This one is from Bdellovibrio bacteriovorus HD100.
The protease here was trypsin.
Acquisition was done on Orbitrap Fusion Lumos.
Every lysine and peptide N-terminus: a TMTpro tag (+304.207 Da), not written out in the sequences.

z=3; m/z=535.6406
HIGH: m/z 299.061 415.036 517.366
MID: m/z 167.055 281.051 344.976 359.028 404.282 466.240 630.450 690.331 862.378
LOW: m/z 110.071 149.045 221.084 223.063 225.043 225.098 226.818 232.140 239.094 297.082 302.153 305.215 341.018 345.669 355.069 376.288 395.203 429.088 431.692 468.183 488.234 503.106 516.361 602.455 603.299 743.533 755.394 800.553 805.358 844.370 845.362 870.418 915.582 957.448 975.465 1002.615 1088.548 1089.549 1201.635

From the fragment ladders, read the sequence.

A neutral mass of 1603.900 Da follows from the precursor at m/z 535.6406 with charge 3+.

y ladder as read from the C-terminus, with water plus a proton (19.018) as the base:
y2 232.140: +213.122 = possibly G + R, or N + V (order not shown)
y3 395.203: +163.063 = Y
y4 466.240: +71.037 = A
y5 603.299: +137.059 = H
y6 690.331: +87.032 = S
y7 805.358: +115.027 = D
y8 862.378: +57.020 = G
y9 975.465: +113.087 = L/I
y10 1088.548: +113.083 = L/I
y11 1201.635: +113.087 = L/I
The last y ion falls 403.27 short of MH+, which corresponds to V with the terminal +304.21

Starting from a proton (1.007), the b series reads from the N-terminus:
b1 404.282: +403.275 = V with the terminal +304.21
b2 517.366: +113.084 = L/I
b3 630.450: +113.084 = L/I
b4 743.533: +113.083 = L/I
b5 800.553: +57.020 = G
b6 915.582: +115.029 = D
b7 1002.615: +87.033 = S

From these steps alone: VLLLGDSHAY(213.122 Da). L is written for L/I.

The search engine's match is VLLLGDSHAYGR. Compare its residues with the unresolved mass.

GR accounts for the 213.122 gap (calc. 213.123).
The peptide's calculated mass is 1603.901 Da.

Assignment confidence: 99%
Peak labels: y2 +GR = 232.140; y3 +Y = 395.203; y4 +A = 466.240; y5 +H = 603.299; y5++ = 302.153; y6 +S = 690.331; y6++ = 345.669; y7 +D = 805.358; y8 +G = 862.378; y8++ = 431.692; y9 +L = 975.465; y9++ = 488.234; y10 +L = 1088.548; y11 +L = 1201.635; b1 +V = 404.282; b2 +L = 517.366; b3 +L = 630.450; b4 +L = 743.533; b5 +G = 800.553; b6 +D = 915.582; b7 +S = 1002.615; y8-H2O = 844.370; y9-H2O = 957.448; a1 = 376.288; a3 = 602.455; internal SH = 225.098; immonium H = 110.071; whole tag = 305.215; y10 iso1 = 1089.549